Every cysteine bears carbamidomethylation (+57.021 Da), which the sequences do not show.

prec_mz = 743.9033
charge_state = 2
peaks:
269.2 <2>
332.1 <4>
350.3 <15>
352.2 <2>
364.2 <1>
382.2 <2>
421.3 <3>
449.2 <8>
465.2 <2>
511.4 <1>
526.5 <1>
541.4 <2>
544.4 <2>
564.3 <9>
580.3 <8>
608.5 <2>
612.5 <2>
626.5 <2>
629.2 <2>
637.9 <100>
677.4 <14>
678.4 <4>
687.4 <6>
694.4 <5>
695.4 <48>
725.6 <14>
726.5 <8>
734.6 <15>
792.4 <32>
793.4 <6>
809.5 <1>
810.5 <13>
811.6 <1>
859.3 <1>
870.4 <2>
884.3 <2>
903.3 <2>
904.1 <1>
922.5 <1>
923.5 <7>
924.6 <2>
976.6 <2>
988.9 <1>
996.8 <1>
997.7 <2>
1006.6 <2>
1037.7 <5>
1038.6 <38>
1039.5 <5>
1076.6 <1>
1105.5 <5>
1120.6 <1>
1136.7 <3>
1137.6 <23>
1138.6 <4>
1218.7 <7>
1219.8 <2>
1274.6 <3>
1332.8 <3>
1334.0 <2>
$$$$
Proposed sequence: IVHVDIDPSEINK(+8.01)
Conf.: very strong
Runners-up: nothing close
PTMs: a heavy SILAC label on K13; Molecular formula: C59[13C]6H107N15[15N]2O22; Calculated monoisotopic mass: 1485.7919 Da; Mass error: +0.1 ppm; Bond coverage: 10 of 12; Protein match: Acetolactate synthase (ilvB, A0A0H3K9N7); Protein positions: 328-340; Precursor neutral mass: 1485.792 Da
Annotated peaks:
ion	m/z
y2	269.2
b3-H2O	332.1
b3	350.3
y3	382.2
a4	421.3
b4	449.2
b5	564.3
y5-H2O	580.3
y11^2	637.9
b6 or y6-H2O	677.4
y12^2	687.4
y6	695.4
precursor-H2O^2	734.6
b7	792.4
y7	810.5
y7 iso1	811.6
y8	923.5
y8 iso1	924.6
y9	1038.6
y9 iso1	1039.5
b10	1105.5
y10	1137.6
y10 iso1	1138.6
b11	1218.7
b11 iso1	1219.8
y11	1274.6
b12	1332.8
b12 iso1	1334.0

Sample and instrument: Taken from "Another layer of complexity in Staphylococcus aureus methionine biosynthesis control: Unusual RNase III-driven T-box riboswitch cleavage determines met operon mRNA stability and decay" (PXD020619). Taxon: Staphylococcus aureus subsp. aureus str. Newman. For digestion, trypsin was used. Fragments were measured at unit resolution, so match them within 0.5 m/z.